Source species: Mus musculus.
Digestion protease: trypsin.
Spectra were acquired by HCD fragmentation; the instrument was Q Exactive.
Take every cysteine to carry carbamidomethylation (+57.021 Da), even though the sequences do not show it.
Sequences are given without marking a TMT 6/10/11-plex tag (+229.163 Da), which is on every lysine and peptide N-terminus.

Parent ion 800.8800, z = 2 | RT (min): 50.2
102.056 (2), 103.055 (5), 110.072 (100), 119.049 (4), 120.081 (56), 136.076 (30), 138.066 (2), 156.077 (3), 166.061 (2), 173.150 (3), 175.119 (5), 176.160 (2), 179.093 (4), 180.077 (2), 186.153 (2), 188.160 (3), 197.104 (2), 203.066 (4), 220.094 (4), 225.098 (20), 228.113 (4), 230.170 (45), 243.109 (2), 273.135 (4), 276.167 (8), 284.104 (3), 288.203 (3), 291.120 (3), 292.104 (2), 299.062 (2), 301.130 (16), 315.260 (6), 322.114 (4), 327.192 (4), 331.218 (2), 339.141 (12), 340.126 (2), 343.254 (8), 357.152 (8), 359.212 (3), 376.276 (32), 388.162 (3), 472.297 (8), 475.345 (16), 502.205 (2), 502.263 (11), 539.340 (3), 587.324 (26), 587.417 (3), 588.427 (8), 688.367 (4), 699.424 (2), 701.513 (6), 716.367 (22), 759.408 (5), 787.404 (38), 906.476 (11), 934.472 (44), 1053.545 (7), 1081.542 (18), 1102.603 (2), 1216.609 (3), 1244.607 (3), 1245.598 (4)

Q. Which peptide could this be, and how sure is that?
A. LEDEAFFYHSN
P(correct): 0.99

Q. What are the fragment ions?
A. {"imm H": 110.072, "imm F": 120.081, "intact tag": 230.170, "b6": 934.472, "b5": 787.404, "imm Y": 136.076, "b3": 587.324, "b4": 716.367, "int. HS": 225.098, "b7": 1081.542, "int. YH": 301.130, "y3-H2O": 339.141, "a6": 906.476, "y3": 357.152, "b2": 472.297, "b1": 343.254, "a7": 1053.545, "a1": 315.260, "a5": 759.408, "int. YH-CO": 273.135, "a4": 688.367, "y2-NH3": 203.066, "y2": 220.094, "b8": 1244.607, "a8": 1216.609, "int. YHS": 388.162, "imm E": 102.056, "y3-NH3": 340.126, "y4-H2O": 502.205, "int. HS-CO": 197.104}

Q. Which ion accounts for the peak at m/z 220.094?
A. The peak at m/z 220.094 comes from y2, that is, the last 2 residues (SN), charge 1+.

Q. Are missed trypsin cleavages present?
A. The peptide contains none.

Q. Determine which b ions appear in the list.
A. b1, b2, b3, b4, b5, b6, b7 and b8.